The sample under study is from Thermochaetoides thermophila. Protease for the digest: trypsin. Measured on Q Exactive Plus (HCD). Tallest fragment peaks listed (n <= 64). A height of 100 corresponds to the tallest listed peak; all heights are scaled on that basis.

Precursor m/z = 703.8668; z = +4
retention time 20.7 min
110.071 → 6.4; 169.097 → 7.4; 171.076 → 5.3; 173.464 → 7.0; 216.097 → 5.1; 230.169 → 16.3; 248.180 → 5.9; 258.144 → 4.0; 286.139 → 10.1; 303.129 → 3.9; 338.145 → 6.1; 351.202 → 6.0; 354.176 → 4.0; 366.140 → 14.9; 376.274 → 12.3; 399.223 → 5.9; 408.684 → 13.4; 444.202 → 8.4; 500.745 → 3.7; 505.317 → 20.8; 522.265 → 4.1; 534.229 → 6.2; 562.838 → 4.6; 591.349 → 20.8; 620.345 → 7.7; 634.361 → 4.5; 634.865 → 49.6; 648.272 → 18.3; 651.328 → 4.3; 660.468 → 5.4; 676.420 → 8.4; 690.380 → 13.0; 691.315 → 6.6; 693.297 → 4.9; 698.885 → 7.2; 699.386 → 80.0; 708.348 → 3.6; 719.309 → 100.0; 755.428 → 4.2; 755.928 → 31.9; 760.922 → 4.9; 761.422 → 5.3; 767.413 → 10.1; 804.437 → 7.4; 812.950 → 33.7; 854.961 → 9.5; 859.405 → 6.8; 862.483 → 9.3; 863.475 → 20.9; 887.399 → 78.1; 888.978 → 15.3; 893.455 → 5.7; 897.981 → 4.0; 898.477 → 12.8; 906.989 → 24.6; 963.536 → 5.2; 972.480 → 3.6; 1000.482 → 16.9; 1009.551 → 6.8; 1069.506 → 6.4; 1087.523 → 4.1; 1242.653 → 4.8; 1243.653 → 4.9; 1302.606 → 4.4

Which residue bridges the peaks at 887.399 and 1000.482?
The step is 113.083; leucine or isoleucine (L/I) has residue mass 113.084 and matches it.

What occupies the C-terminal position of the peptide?
Lysine, K.

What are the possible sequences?
(+42.01)-ADHPAGGAPALSTNIESGK(+229.16)FDEK(+229.16) (confidence 99%)

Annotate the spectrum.
110.071,immonium H
169.097,internal PA
216.097,internal TN
230.169,cleaved tag
303.129,internal STN
338.145,a(3)
354.176,internal PAGGA
366.140,b(3)
376.274,y(1)
408.684,b(9)^2
444.202,b(10)^2
500.745,b(11)^2
505.317,y(2)
534.229,b(5)
562.838,y(5)^2
591.349,y(6)^2
620.345,y(3)
634.865,y(7)^2
648.272,b(7)
690.380,y(8)-H2O^2
691.315,a(8)
699.386,y(8)^2
708.348,b(15)^2
719.309,b(8)
755.928,y(9)^2
767.413,y(4)
804.437,y(10)-NH3^2
812.950,y(10)^2
854.961,y(11)-NH3^2
859.405,a(10)
863.475,y(11)^2
887.399,b(10)
897.981,y(12)-H2O^2
898.477,y(12)-NH3^2
906.989,y(12)^2
963.536,y(13)^2
1000.482,b(11)
1069.506,b(12)-H2O
1087.523,b(12)
1302.606,b(14)

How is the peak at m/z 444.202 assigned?
m/z 444.202 = b(10)^2; the first 10 residues (ADHPAGGAPA), charge 2+.

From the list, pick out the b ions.
b3, b5, b7, b8, b9, b10, b11, b12, b14 and b15.

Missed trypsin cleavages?
n = 1; after K19.

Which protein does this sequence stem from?
Plasma membrane ATPase (CTHT_0008510, G0S027, Chaetomium thermophilum), residues 2 to 24.